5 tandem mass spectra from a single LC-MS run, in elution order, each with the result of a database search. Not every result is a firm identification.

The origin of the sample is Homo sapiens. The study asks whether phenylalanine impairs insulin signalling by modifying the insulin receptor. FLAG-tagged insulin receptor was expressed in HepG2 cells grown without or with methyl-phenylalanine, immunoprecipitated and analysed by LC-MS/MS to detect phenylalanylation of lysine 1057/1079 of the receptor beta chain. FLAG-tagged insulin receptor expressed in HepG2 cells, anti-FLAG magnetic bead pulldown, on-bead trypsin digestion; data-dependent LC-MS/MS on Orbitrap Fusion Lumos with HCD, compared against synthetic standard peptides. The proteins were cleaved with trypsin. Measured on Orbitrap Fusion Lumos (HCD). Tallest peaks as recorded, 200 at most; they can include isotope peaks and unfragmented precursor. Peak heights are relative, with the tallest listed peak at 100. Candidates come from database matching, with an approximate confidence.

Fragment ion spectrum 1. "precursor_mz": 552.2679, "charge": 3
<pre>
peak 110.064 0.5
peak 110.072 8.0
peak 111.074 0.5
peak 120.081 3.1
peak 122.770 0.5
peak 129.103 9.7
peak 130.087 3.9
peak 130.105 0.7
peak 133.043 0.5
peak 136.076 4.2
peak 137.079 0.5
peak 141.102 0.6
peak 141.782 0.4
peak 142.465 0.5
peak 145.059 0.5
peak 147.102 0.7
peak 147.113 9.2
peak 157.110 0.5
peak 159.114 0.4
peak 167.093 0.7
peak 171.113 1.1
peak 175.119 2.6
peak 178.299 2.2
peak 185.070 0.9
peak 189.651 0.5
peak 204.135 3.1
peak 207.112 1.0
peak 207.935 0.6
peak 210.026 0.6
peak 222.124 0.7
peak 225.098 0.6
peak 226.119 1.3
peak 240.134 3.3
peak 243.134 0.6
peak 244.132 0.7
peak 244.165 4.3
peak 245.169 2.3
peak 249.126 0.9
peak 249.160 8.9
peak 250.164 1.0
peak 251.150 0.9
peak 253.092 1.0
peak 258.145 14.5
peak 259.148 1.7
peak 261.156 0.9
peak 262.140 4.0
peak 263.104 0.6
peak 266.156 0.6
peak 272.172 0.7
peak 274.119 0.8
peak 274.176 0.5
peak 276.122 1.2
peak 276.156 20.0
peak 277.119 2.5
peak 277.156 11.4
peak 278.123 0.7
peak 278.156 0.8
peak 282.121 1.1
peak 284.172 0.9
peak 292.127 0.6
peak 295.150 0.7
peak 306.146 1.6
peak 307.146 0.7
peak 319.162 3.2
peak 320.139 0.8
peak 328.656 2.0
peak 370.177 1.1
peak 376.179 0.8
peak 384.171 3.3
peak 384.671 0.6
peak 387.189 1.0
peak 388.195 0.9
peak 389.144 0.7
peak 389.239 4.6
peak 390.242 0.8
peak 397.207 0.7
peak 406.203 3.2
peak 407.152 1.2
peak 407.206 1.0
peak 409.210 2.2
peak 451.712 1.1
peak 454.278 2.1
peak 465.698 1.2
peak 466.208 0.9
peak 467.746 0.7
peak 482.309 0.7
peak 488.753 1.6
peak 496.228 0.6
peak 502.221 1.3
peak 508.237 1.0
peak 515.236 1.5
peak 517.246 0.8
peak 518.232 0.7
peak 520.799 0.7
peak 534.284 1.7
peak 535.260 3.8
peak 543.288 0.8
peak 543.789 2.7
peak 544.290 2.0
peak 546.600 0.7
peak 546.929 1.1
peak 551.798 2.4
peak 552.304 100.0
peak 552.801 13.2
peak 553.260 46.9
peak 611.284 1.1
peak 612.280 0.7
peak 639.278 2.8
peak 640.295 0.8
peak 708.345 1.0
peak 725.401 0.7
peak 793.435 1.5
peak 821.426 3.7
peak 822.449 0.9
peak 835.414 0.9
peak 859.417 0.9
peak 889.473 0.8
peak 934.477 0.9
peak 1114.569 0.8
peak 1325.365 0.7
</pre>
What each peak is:
* 147.113 = y_1
* 262.140 = y_2
* 376.179 = y_3
* 725.401 = y_6
* 502.221 = b_4
* 639.278 = b_5
* 320.139 = b_5^2
* 384.171 = b_6^2
* 465.698 = b_7^2
* 515.236 = b_8^2
* 129.103 = y_1-18
* 130.087 = y_1-17
* 611.284 = a_5
* 546.600 = p-17^3
* 110.072 = immonium H
* 133.043 = immonium C(cam)
* 136.076 = immonium Y
* 111.074 = immonium H iso1
* 130.105 = y_1-18 iso1
* 137.079 = immonium Y iso1
* 384.671 = b_6^2 iso1
Hits:
1. RQGC[Carbamidomethyl]HQYVIHNN[Deamidated]K - 0.70
2. RQGC[Carbamidomethyl]HQYVIHN[Deamidated]NK - 0.25

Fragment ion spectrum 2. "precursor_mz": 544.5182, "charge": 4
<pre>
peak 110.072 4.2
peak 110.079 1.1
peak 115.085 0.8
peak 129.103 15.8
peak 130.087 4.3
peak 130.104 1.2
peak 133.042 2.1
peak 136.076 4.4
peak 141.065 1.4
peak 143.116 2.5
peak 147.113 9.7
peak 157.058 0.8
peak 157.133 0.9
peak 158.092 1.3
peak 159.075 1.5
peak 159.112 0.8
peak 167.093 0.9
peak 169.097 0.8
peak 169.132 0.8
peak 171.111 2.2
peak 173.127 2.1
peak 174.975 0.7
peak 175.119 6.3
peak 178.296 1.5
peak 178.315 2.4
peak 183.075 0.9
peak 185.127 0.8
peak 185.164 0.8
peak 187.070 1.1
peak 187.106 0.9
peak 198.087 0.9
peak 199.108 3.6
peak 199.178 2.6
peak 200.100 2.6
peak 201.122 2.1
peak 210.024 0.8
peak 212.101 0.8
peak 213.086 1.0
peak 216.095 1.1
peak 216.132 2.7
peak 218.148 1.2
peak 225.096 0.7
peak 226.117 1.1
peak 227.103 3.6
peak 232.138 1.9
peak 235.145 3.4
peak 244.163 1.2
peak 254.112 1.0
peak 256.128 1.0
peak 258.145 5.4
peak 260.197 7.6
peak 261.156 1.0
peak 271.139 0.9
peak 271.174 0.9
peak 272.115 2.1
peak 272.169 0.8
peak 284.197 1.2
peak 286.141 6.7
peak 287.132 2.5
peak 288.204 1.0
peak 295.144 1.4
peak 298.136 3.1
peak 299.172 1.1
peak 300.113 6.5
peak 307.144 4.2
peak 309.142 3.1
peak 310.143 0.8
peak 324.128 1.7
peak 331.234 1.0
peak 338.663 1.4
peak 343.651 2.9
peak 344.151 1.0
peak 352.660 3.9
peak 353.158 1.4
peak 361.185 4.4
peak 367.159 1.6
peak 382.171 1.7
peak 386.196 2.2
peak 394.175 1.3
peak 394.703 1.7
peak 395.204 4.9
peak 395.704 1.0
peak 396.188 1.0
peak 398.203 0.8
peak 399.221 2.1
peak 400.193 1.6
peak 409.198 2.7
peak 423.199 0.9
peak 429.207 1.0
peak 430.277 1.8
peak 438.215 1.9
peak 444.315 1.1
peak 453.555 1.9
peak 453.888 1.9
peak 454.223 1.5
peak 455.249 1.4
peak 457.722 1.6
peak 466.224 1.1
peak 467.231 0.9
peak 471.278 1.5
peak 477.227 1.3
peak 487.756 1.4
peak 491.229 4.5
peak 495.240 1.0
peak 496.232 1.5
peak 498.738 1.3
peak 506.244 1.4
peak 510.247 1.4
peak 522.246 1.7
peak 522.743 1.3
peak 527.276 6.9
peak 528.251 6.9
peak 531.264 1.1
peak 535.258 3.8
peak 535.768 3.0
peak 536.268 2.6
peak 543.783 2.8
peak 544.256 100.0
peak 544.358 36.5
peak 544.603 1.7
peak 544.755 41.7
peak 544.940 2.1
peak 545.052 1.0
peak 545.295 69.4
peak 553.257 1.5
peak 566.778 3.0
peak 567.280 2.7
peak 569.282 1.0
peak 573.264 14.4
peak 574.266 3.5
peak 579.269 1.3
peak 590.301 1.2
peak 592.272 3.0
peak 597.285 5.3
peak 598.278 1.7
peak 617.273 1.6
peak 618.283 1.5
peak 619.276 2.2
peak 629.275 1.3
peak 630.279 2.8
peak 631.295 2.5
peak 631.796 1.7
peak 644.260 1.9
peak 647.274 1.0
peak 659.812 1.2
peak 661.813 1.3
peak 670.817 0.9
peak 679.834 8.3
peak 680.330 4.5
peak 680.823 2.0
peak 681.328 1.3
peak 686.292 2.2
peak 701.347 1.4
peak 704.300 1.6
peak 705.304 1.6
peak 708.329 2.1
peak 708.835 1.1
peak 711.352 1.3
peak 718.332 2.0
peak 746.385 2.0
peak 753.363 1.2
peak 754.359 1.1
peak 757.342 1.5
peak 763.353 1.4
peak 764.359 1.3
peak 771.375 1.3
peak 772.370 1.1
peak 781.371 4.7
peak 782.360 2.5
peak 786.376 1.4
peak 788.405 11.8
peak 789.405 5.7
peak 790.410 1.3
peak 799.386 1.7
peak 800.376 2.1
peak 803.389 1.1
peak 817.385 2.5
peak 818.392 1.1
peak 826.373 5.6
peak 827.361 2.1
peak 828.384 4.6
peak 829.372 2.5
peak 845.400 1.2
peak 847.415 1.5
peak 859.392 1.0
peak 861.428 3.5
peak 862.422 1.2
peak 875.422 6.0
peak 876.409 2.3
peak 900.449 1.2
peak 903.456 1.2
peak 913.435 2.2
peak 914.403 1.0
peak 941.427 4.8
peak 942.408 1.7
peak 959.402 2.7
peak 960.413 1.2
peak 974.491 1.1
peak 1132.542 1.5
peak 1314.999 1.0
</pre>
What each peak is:
* 175.119 = y_1
* 232.138 = y_2
* 361.185 = y_3
* 573.264 = y_5
* 287.132 = y_5^2
* 701.347 = y_6
* 788.405 = y_7
* 394.703 = y_7^2
* 875.422 = y_8
* 438.215 = y_8^2
* 974.491 = y_9
* 531.264 = y_10^2
* 1132.542 = y_11
* 566.778 = y_11^2
* 631.295 = y_12^2
* 679.834 = y_13^2
* 453.555 = y_13^3
* 187.070 = b_2
* 324.128 = b_3
* 423.199 = b_4
* 212.101 = b_4^2
* 617.273 = b_5
* 309.142 = b_5^2
* 704.300 = b_6
* 352.660 = b_6^2
* 817.385 = b_7
* 409.198 = b_7^2
* 457.722 = b_8^2
* 522.246 = b_9^2
* 158.092 = y_1-17
* 429.207 = y_8-18^2
* 670.817 = y_13-18^2
* 771.375 = y_15-17^2
* 686.292 = b_6-18
* 343.651 = b_6-18^2
* 799.386 = b_7-18
* 400.193 = b_7-18^2
* 592.272 = b_11-18^2
* 159.075 = a_2
* 395.204 = a_4
* 258.145 = ASV internal
* 298.136 = PEA internal
* 110.072 = immonium H
* 344.151 = b_6-18^2 iso1
* 453.888 = y_13^3 iso1
* 454.223 = y_13^3 iso2
* 522.743 = b_9^2 iso1
* 567.280 = y_11^2 iso1
* 574.266 = y_5 iso1
* 631.796 = y_12^2 iso1
* 680.330 = y_13^2 iso1
* 789.405 = y_7 iso1
* 790.410 = y_7 iso2
* 818.392 = b_7 iso1
Hits:
1. GEHVH[Carbamidomethyl]SLPEASVSSKPDEGR - 0.65
2. other - 0.35

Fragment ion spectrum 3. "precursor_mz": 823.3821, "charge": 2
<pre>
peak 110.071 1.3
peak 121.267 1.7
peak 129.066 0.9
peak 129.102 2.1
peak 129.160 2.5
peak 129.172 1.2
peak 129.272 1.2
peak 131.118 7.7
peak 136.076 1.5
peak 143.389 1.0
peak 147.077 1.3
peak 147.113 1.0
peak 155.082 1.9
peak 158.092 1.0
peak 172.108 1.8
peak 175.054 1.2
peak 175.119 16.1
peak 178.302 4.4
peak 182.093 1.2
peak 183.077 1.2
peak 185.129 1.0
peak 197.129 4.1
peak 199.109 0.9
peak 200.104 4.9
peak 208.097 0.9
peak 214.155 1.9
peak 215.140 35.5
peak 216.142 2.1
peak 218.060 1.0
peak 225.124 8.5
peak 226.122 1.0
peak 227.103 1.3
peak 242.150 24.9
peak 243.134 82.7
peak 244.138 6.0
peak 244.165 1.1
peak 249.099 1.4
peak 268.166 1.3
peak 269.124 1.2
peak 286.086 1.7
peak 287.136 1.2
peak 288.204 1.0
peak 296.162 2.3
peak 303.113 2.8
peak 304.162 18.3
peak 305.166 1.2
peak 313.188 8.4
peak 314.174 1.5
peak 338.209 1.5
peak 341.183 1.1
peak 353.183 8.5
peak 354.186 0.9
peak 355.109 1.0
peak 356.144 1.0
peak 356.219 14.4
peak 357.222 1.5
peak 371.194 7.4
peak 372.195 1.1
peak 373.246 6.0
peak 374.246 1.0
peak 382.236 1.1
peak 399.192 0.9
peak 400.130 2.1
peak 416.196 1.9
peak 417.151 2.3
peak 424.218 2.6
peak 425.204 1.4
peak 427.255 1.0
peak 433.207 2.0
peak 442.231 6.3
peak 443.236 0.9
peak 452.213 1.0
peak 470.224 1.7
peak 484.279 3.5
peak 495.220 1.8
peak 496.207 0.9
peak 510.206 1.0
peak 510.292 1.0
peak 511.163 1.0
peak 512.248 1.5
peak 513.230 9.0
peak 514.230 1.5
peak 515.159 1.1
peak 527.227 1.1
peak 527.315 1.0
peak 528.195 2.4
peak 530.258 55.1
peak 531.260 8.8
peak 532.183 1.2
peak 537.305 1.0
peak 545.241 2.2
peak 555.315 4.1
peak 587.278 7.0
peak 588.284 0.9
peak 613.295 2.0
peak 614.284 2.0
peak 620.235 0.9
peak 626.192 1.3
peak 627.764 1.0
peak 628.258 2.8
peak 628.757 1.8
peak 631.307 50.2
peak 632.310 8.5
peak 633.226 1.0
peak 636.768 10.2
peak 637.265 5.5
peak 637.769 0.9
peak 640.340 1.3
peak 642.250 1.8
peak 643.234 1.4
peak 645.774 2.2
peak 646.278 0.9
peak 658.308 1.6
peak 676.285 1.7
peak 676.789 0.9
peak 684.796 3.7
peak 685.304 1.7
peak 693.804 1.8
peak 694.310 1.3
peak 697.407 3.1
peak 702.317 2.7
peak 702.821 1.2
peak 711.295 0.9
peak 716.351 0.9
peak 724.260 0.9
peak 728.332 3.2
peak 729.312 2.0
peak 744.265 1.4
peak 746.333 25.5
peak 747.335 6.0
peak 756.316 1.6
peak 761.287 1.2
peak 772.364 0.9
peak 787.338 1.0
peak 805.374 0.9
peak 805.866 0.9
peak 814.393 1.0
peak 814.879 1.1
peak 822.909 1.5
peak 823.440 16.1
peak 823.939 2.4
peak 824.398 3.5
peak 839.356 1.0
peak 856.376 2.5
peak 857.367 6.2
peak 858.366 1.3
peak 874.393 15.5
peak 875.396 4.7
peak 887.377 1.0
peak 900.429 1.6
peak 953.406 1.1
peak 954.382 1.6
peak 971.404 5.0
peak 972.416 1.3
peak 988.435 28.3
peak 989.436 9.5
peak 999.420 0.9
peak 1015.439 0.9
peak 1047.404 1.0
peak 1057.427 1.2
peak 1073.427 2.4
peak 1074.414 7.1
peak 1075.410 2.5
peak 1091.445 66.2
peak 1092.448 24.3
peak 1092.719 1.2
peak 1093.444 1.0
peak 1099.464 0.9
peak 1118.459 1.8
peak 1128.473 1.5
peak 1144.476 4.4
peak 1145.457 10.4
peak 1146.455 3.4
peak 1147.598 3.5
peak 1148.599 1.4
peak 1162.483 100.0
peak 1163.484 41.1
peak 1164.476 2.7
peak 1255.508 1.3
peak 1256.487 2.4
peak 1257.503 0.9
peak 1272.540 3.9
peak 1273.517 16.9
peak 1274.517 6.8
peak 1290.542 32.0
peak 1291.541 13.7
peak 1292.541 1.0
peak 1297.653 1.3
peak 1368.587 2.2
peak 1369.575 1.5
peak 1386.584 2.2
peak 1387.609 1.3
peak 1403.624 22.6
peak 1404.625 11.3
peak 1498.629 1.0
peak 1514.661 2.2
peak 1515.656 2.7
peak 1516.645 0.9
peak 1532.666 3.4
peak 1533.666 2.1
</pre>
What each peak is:
* 175.119 = y_1
* 304.162 = y_2
* 433.207 = y_3
* 530.258 = y_4
* 631.307 = y_5
* 746.333 = y_6
* 874.393 = y_7
* 988.435 = y_8
* 1091.445 = y_9
* 1162.483 = y_10
* 1290.542 = y_11
* 645.774 = y_11^2
* 1403.624 = y_12
* 702.317 = y_12^2
* 1532.666 = y_13
* 243.134 = b_2
* 356.219 = b_3
* 484.279 = b_4
* 555.315 = b_5
* 772.364 = b_7
* 900.429 = b_8
* 158.092 = y_1-17
* 287.136 = y_2-17
* 512.248 = y_4-18
* 513.230 = y_4-17
* 613.295 = y_5-18
* 614.284 = y_5-17
* 729.312 = y_6-17
* 856.376 = y_7-18
* 857.367 = y_7-17
* 971.404 = y_8-17
* 1073.427 = y_9-18
* 1074.414 = y_9-17
* 1144.476 = y_10-18
* 1145.457 = y_10-17
* 1272.540 = y_11-18
* 1273.517 = y_11-17
* 636.768 = y_11-18^2
* 693.804 = y_12-17^2
* 1514.661 = y_13-18
* 225.124 = b_2-18
* 338.209 = b_3-18
* 537.305 = b_5-18
* 215.140 = a_2
* 172.108 = QA-28 internal
* 175.054 = AC internal
* 199.109 = TP internal
* 200.104 = QA internal
* 214.155 = LQ-28 internal
* 218.060 = CN internal
* 227.103 = PE internal
* 242.150 = LQ internal
* 303.113 = QAC internal
* 313.188 = LQA internal
* 353.183 = ELQ-18 internal
* 356.144 = PEE internal
* 371.194 = ELQ internal
* 416.196 = LQAC internal
* 442.231 = ELQA internal
* 216.142 = a_2 iso1
* 244.138 = b_2 iso1
* 305.166 = y_2 iso1
* 354.186 = ELQ-18 internal iso1
* 357.222 = b_3 iso1
* 372.195 = ELQ internal iso1
* 443.236 = ELQA internal iso1
* 514.230 = y_4-17 iso1
* 531.260 = y_4 iso1
* 632.310 = y_5 iso1
* 637.265 = y_11-18^2 iso1
* 637.769 = y_11-18^2 iso2
* 646.278 = y_11^2 iso1
* 694.310 = y_12-17^2 iso1
* 702.821 = y_12^2 iso1
* 747.335 = y_6 iso1
* 858.366 = y_7-17 iso1
* 875.396 = y_7 iso1
* 989.436 = y_8 iso1
* 1075.410 = y_9-17 iso1
* 1092.448 = y_9 iso1
* 1093.444 = y_9 iso2
* 1146.455 = y_10-17 iso1
* 1163.484 = y_10 iso1
* 1274.517 = y_11-17 iso1
* 1291.541 = y_11 iso1
* 1292.541 = y_11 iso2
* 1404.625 = y_12 iso1
* 1515.656 = y_13-18 iso1
* 1533.666 = y_13 iso1
Hits:
1. IELQACNQDTPEER - 0.99
Modifications: none
Theoretical neutral mass: 1644.7413 Da

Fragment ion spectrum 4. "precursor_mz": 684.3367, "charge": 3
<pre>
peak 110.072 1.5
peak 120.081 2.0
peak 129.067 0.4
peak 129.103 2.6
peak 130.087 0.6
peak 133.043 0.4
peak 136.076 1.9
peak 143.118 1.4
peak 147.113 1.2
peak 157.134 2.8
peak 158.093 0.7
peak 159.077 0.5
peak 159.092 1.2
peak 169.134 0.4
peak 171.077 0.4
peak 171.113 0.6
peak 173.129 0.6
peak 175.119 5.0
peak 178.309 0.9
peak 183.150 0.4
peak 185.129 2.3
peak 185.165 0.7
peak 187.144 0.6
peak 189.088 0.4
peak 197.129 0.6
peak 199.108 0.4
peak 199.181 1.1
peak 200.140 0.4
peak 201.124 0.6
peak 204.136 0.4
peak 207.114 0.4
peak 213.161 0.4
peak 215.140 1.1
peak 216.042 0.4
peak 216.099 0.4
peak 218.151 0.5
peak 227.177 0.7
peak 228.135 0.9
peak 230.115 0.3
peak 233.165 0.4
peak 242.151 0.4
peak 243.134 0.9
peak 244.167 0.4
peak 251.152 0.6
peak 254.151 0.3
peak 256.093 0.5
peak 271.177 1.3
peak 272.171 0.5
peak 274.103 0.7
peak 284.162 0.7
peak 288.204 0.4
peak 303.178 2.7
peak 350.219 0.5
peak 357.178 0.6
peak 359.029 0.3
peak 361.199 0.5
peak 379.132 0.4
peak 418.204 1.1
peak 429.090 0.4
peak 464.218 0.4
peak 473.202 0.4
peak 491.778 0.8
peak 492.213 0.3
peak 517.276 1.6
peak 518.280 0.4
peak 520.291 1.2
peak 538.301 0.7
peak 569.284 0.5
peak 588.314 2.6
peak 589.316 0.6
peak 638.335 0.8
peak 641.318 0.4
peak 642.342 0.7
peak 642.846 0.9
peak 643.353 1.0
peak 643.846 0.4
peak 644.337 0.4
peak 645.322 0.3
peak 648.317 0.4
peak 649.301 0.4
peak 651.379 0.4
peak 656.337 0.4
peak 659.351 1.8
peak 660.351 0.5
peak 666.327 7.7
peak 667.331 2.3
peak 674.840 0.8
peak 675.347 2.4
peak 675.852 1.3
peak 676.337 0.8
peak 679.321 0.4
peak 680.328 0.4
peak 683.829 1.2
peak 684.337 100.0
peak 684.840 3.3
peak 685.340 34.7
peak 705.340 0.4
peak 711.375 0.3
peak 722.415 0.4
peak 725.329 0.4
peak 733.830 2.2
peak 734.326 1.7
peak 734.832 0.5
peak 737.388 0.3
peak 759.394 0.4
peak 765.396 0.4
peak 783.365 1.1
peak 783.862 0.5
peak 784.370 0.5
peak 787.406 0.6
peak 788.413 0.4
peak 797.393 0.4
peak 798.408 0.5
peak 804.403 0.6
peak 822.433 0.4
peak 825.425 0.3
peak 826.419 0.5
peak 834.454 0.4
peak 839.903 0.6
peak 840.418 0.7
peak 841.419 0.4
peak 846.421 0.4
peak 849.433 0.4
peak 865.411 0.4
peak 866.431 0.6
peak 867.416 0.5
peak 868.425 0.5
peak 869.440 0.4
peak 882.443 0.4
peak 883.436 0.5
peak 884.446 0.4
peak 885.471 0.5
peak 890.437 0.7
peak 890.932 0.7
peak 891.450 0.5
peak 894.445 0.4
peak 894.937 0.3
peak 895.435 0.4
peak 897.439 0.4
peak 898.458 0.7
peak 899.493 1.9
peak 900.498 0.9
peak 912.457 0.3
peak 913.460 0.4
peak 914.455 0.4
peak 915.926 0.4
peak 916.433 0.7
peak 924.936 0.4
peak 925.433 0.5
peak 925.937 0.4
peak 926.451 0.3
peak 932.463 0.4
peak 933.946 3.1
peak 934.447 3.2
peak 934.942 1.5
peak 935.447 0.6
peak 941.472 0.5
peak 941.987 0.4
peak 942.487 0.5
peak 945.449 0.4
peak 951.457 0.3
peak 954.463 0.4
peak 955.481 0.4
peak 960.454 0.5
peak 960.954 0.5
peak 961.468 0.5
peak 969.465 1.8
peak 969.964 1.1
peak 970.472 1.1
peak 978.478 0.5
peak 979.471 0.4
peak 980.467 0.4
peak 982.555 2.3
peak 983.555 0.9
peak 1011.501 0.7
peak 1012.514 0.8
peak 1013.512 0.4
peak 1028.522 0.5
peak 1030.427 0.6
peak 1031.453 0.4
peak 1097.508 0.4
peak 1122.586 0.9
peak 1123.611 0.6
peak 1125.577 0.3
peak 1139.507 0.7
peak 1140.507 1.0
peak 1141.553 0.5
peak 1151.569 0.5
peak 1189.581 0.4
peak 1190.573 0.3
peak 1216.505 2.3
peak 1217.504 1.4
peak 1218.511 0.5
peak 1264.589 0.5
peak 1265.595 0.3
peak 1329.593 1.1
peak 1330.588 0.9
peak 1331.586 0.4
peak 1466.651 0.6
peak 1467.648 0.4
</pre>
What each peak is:
* 175.119 = y_1
* 303.178 = y_3
* 418.204 = y_4
* 517.276 = y_5
* 588.314 = y_6
* 659.351 = y_7
* 787.406 = y_8
* 1216.505 = y_11
* 1329.593 = y_12
* 1466.651 = y_13
* 733.830 = y_13^2
* 783.365 = y_14^2
* 839.903 = y_15^2
* 890.437 = y_16^2
* 933.946 = y_17^2
* 969.465 = y_18^2
* 185.129 = b_2
* 722.415 = b_7
* 1264.589 = b_11
* 158.093 = y_1-17
* 924.936 = y_17-18^2
* 925.433 = y_17-17^2
* 960.454 = y_18-18^2
* 254.151 = b_3-18
* 157.134 = a_2
* 244.167 = a_3
* 684.337 = p^3
* 242.151 = AAV internal
* 350.219 = LVH internal
* 357.178 = AAVD internal
* 110.072 = immonium H
* 136.076 = immonium Y
* 216.042 = immonium Y(ph)
* 518.280 = y_5 iso1
* 589.316 = y_6 iso1
* 660.351 = y_7 iso1
* 734.326 = y_13^2 iso1
* 734.832 = y_13^2 iso2
* 783.862 = y_14^2 iso1
* 784.370 = y_14^2 iso2
* 788.413 = y_8 iso1
* 890.932 = y_16^2 iso1
* 925.937 = y_17-17^2 iso1
* 934.447 = y_17^2 iso1
* 934.942 = y_17^2 iso2
* 935.447 = y_17^2 iso3
* 960.954 = y_18-18^2 iso1
* 969.964 = y_18^2 iso1
* 970.472 = y_18^2 iso2
* 1217.504 = y_11 iso1
* 1218.511 = y_11 iso2
* 1265.595 = b_11 iso1
* 1330.588 = y_12 iso1
* 1331.586 = y_12 iso2
* 1467.648 = y_13 iso1
Hits:
1. LASTLVHLGEY[Phospho]QAAVDGAR - 0.99
Modifications: phosphorylation on Y11
Theoretical neutral mass: 2049.9885 Da
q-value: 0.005

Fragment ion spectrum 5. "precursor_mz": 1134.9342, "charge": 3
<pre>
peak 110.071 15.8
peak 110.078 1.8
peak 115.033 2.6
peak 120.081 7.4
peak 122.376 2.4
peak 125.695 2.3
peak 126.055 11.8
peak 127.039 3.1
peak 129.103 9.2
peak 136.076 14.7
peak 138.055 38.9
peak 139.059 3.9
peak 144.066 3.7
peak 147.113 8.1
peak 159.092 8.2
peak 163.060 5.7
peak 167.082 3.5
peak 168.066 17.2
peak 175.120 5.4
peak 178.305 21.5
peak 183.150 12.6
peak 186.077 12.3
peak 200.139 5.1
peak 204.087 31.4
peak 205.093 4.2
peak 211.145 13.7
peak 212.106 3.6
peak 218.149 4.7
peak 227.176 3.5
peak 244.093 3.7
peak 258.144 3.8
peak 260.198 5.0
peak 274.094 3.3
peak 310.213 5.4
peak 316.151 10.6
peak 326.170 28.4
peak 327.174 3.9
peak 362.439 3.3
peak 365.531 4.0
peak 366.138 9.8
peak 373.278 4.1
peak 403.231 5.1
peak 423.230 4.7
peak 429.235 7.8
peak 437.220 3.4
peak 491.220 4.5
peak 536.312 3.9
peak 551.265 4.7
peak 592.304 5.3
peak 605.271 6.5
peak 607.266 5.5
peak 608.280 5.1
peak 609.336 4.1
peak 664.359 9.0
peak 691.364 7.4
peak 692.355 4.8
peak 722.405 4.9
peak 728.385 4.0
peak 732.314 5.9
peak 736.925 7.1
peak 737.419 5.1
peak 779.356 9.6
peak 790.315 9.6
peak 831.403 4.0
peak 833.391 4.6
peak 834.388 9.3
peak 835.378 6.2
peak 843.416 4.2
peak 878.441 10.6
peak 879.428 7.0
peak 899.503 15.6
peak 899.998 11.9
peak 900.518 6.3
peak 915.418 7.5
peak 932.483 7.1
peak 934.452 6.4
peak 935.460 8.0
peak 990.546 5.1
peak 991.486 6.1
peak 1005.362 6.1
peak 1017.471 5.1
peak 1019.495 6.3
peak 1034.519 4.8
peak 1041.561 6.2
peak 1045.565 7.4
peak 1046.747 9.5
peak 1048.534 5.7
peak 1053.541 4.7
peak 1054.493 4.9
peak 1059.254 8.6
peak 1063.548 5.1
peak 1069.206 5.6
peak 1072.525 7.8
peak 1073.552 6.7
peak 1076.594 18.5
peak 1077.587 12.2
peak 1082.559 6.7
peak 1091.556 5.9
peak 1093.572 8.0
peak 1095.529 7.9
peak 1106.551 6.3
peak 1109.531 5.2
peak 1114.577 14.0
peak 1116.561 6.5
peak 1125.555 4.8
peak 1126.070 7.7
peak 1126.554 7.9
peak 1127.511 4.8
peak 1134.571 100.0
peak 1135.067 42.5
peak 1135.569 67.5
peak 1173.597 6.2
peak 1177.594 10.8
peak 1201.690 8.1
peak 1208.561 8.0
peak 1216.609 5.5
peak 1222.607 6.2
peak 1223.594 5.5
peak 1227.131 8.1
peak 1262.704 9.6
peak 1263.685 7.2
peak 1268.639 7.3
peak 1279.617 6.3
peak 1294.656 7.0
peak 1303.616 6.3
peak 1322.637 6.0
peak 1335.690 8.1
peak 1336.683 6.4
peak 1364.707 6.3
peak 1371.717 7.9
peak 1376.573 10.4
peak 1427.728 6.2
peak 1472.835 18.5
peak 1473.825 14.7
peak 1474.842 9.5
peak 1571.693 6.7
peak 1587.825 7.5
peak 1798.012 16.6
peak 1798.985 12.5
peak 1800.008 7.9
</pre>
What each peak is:
* 147.113 = y_1
* 260.198 = y_2
* 373.278 = y_3
* 1076.594 = y_10
* 1262.704 = y_12
* 1472.835 = y_14
* 736.925 = y_14^2
* 1798.012 = y_17
* 899.503 = y_17^2
* 316.151 = b_3
* 429.235 = b_4
* 592.304 = b_5
* 691.364 = b_6
* 1106.551 = b_10
* 129.103 = y_1-18
* 1017.471 = b_9-18
* 1303.616 = b_12-18
* 136.076 = immonium Y
* 899.998 = y_17^2 iso1
Hits:
1. SDIIYVQTDATNPSVPLDPISVSNSSSQIILK with an M+1 precursor - 0.90
Modifications: none
Theoretical neutral mass: 3400.7613 Da
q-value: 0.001